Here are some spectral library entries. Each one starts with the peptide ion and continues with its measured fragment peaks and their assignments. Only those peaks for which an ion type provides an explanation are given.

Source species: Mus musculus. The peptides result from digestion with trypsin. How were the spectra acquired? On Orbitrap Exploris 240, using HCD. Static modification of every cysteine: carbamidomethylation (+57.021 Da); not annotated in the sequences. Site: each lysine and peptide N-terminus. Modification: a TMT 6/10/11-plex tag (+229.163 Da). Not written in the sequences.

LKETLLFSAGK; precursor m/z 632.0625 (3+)
1. [230.166,100] [cleaved tag]
2. [504.326,62] [y(3)]
3. [465.798,59] [b(4)++]
4. [591.357,56] [y(4)]
5. [522.340,48] [b(5)++]
6. [376.270,48] [y(1)]
7. [738.422,45] [y(5)]
8. [578.880,43] [b(6)++]
9. [487.300,32] [y(3)-NH3]
10. [120.079,24] [immonium F]
11. [433.290,23] [y(2)]
12. [415.275,21] [b(3)++]
13. [851.503,20] [y(6)]
14. [361.205,16] [y(5)-NH3++]
15. [1043.671,11] [b(5)]
16. [652.414,9] [b(7)++]
17. [776.469,9] [y(10)++]
18. [930.588,8] [b(4)]
19. [1156.752,8] [b(6)]
20. [1065.633,7] [y(8)]
21. [343.249,7] [b(1)]
22. [1015.680,6] [a(5)]
23. [695.925,5] [b(8)++]
24. [686.922,5] [b(8)-H2O++]
25. [829.540,5] [b(3)]
Conf.: 0.99

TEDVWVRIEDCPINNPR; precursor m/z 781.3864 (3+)
1. [870.410,100] [y(7)]
2. [575.278,90] [b(3)]
3. [736.870,74] [b(10)++]
4. [674.344,61] [b(4)]
5. [159.089,47] [immonium W]
6. [255.141,42] [y(2)-NH3]
7. [860.420,38] [b(5)]
8. [884.436,38] [y(14)++]
9. [710.382,33] [y(6)]
10. [272.167,32] [y(2)]
11. [816.884,31] [b(11)++]
12. [230.166,30] [cleaved tag]
13. [175.116,25] [y(1)]
14. [1114.474,24] [y(9)]
15. [1227.555,19] [y(10)]
16. [985.433,19] [y(8)]
17. [112.085,15] [immonium R-NH3]
18. [369.182,15] [y(3)-NH3]
19. [1366.628,14] [y(11)-NH3]
20. [978.971,14] [b(14)++]
21. [679.358,12] [b(9)++]
22. [959.488,12] [b(6)]
23. [558.298,12] [b(7)++]
24. [460.254,11] [b(2)]
25. [158.090,11] [y(1)-NH3]
26. [1098.558,10] [b(7)-NH3]
27. [331.213,9] [b(1)]
28. [853.379,8] [y(7)-NH3]
29. [832.426,8] [a(5)]
30. [133.041,8] [immonium C(cam)]
31. [500.250,8] [y(4)]
32. [386.209,7] [y(3)]
33. [483.223,7] [y(4)-NH3]
34. [865.410,7] [b(12)++]
35. [1035.989,7] [b(15)++]
36. [613.331,7] [y(5)]
37. [286.150,7] [VW internal]
38. [646.351,7] [a(4)]
39. [921.950,6] [b(13)++]
40. [325.182,6] [PIN internal]
41. [1465.700,6] [y(12)-NH3]
Conf.: 0.99